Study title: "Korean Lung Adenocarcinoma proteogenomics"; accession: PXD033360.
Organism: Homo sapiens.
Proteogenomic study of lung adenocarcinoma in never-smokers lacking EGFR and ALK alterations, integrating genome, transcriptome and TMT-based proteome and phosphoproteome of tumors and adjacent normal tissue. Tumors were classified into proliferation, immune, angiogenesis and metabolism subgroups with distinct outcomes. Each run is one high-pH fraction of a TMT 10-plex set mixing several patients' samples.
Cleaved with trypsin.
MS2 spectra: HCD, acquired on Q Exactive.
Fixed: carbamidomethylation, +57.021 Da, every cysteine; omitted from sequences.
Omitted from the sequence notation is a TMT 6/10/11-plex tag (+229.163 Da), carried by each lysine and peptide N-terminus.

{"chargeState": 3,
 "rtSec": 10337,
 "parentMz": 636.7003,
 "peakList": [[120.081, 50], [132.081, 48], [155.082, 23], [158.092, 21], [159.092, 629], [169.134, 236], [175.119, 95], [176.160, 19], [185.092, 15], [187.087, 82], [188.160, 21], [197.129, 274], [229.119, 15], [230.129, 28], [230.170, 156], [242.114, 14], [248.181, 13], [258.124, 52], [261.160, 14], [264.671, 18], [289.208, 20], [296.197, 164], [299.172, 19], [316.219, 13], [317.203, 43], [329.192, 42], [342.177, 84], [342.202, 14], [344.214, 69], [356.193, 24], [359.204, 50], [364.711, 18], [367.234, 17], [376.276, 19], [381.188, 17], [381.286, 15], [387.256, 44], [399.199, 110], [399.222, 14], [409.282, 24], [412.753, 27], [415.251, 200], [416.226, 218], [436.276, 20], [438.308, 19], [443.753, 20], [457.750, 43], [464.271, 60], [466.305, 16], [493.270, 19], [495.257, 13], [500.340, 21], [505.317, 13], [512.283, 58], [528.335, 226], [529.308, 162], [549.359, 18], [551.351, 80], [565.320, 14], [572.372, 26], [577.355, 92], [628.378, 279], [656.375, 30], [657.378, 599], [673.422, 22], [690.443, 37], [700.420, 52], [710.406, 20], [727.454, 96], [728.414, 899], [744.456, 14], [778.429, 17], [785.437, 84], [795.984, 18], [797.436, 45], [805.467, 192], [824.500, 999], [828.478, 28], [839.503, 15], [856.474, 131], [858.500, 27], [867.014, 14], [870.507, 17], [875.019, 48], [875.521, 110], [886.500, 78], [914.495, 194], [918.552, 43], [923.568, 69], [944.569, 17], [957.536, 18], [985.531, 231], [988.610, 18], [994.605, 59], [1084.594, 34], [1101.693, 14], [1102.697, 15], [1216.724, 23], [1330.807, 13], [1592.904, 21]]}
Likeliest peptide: NALEAWAVPVVLGPSR [99%]
Modified residues: only the fixed ones
Calculated mass: 1907.0832 Da
Error: -2.1 ppm
Matched intensity: 77%
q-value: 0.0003
Residues the ladder does not order: P14-S15
Explained peaks: 155.082 = internal GP, 158.092 = y1-NH3, 159.092 = immonium W, 169.134 = internal VP-CO, 175.119 = y1, 185.092 = internal PS, 197.129 = internal VP, 230.129 = internal AW-CO, 230.170 = cleaved tag, 242.114 = internal GPS, 258.124 = internal AW, 296.197 = internal VPV, 316.219 = a1, 342.177 = y3-NH3, 344.214 = b1, 359.204 = y3, 367.234 = internal AVPV, 387.256 = a2, 399.199 = y4-NH3, 409.282 = internal PVVL, 412.753 = y8^2, 415.251 = b2, 416.226 = y4, 466.305 = internal PVVLG, 500.340 = a3, 512.283 = y5-NH3, 528.335 = b3, 529.308 = y5, 628.378 = y6, 657.378 = b4, 700.420 = a5, 710.406 = b5-H2O, 727.454 = y7, 728.414 = b5, 824.500 = y8, 886.500 = a6, 914.495 = b6, 923.568 = y9, 957.536 = a7, 985.531 = b7, 994.605 = y10, 1084.594 = b8